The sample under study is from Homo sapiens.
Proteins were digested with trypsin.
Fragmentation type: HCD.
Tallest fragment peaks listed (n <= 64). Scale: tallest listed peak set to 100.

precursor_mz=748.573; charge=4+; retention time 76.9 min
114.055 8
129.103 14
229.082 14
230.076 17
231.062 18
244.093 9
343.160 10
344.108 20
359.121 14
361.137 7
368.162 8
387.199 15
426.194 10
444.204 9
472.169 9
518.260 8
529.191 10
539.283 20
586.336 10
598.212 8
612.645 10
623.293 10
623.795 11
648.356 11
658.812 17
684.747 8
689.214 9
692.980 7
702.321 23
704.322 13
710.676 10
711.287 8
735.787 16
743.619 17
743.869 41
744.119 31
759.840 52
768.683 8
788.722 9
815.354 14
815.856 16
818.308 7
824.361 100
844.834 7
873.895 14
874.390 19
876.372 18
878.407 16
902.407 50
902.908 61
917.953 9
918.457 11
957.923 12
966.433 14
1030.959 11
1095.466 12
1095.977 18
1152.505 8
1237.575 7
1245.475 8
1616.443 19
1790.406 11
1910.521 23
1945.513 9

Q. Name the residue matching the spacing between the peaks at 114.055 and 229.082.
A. The gap equals 115.027 and corresponds to aspartate (D), which has a residue mass of 115.027.

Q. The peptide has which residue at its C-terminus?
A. Residue: arginine (R).

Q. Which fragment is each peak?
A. y_3 387.199; y_5 586.336; y_11^2 623.293; y_12^2 658.812; y_13^2 702.321; y_14^2 759.840; y_15^2 824.361; y_16^2 873.895; y_17^2 902.407; y_18^2 966.433; y_19^2 1030.959; y_20^2 1095.466; b_1 114.055; b_2 229.082; b_3 344.108; b_4 472.169; b_5 529.191; b_6 689.214; b_11 1245.475; y_15-H2O^2 815.354; y_15-NH3^2 815.856; y_18-NH3^2 957.923; internal DD 231.062; internal DQ 244.093; internal DDQ 359.121; y_11^2 13C 623.795; y_16^2 13C 874.390; y_17^2 13C 902.908

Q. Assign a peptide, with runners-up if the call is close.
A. (ac)-ADDQGC(cam)IEEQGVEDSANEDSVDAKPDR
Posterior probability: 0.99
Not ruled out: -

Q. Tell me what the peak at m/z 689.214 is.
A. At m/z 689.214 the ion is b_6, which denotes the first 6 residues (ADDQGC), charge 1+.

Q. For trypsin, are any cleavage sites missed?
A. Count: 0.

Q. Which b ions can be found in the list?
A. b1, b2, b3, b4, b5, b6 and b11.